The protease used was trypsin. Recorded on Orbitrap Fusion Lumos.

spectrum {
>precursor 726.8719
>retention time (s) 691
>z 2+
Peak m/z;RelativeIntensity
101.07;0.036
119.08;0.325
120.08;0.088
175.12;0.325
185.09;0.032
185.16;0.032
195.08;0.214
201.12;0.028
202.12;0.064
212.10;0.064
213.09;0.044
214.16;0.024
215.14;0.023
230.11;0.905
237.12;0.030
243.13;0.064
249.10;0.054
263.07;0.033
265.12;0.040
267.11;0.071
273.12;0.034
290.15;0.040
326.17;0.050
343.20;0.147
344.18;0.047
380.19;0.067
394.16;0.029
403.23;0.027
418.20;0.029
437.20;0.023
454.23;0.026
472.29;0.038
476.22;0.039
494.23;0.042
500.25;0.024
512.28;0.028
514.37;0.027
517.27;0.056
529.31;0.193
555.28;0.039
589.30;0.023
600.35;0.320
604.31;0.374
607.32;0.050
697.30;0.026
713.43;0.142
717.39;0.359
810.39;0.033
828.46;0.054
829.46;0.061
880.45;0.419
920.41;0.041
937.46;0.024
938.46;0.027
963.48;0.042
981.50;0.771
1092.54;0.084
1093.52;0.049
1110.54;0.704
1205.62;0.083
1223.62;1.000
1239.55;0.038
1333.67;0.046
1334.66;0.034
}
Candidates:
- TQLETYISNLDR - 99%
Mods: none
Calculated mass: 1451.7256 Da
Precursor error: +2.5 ppm
Explained intensity: 73%
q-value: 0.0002
Peak labels: {"1223.62": "y10", "230.11": "b2", "981.50": "y8", "1110.54": "y9", "880.45": "y7", "604.31": "y5", "717.39": "y6", "175.12": "y1", "343.20": "b3", "1092.54": "y9-H2O", "1205.62": "y10-H2O", "202.12": "a2", "243.13": "int. LE", "212.10": "b2-H2O", "517.27": "y4", "326.17": "b3-NH3", "1093.52": "y9-NH3", "344.18": "int. LET", "1333.67": "y11-H2O", "213.09": "b2-NH3", "265.12": "int. TY", "290.15": "y2", "555.28": "b5-H2O", "101.07": "Q immonium", "1334.66": "y11-NH3", "273.12": "y2-NH3", "237.12": "int. TY-CO", "394.16": "int. ETY", "201.12": "int. IS", "403.23": "y3", "454.23": "b4-H2O", "500.25": "y4-NH3", "215.14": "int. LE-CO"}